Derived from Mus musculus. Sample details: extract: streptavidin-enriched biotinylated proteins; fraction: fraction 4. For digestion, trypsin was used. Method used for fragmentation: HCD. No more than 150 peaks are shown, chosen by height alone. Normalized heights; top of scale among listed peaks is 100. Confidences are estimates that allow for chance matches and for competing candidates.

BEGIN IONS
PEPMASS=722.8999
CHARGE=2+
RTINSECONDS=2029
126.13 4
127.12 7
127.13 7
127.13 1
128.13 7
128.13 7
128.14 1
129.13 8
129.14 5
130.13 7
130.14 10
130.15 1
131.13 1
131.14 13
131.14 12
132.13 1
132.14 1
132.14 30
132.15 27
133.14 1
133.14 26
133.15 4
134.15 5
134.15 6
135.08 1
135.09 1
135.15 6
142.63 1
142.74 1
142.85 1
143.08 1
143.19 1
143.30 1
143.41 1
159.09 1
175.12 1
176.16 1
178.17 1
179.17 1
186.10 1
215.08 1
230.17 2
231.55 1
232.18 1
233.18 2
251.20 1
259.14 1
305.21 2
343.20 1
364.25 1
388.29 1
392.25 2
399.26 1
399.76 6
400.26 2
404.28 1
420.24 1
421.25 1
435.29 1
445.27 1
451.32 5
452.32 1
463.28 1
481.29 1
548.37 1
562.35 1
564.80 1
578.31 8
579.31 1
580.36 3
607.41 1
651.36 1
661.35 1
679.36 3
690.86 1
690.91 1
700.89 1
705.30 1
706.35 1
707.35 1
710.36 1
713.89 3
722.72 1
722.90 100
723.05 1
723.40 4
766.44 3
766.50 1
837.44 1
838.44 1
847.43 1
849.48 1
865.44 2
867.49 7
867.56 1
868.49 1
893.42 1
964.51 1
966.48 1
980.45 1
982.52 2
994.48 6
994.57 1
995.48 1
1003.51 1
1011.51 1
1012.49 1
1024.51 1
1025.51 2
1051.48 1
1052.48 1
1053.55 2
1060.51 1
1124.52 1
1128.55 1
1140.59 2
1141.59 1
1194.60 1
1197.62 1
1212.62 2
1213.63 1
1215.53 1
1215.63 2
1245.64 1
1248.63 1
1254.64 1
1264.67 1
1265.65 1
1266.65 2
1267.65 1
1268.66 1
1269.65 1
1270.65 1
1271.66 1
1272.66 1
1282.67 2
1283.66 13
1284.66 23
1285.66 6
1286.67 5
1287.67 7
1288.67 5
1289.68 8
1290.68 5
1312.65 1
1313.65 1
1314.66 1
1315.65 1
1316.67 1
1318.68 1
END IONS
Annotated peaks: 451.32 y1, 580.36 y2, 766.44 y3, 867.49 y4, 982.52 y5, 1053.55 y6, 392.25 b1, 463.28 b2, 578.31 b3, 679.36 b4, 865.44 b5, 994.48 b6, 562.35 y2-H2O, 849.48 y4-H2O, 964.51 y5-H2O, 445.27 b2-H2O, 661.35 b4-H2O, 847.43 b5-H2O, 364.25 a1, 435.29 a2, 651.36 a4, 837.44 a5, 966.48 a6, 713.89 precursor-H2O^2, 722.90 precursor^2, 159.09 Imm-W, 305.21 tag ion, 126.13 tag reporter, 127.12 tag reporter, 127.13 tag reporter, 127.13 tag reporter, 128.13 tag reporter, 128.13 tag reporter, 128.14 tag reporter, 129.13 tag reporter, 129.14 tag reporter, 130.13 tag reporter, 130.14 tag reporter, 130.15 tag reporter, 131.13 tag reporter, 131.14 tag reporter, 131.14 tag reporter, 132.13 tag reporter, 132.14 tag reporter, 132.14 tag reporter, 132.15 tag reporter, 133.14 tag reporter, 133.14 tag reporter, 133.15 tag reporter, 134.15 tag reporter, 134.15 tag reporter, 135.15 tag reporter, 452.32 y1 iso1, 579.31 b3 iso1, 723.40 precursor^2 iso1, 838.44 a5 iso1, 868.49 y4 iso1, 995.48 b6 iso1
Best candidate: [TMTpro]-SADTWEK[TMTpro] (confidence 0.99)
PTMs: a TMTpro tag on the N-terminus and a TMTpro tag on K7
Calculated mass: 1443.7855 Da
Precursor error: -0.2 ppm
Bonds covered: 6 of 6
Observed mass: 1443.785 Da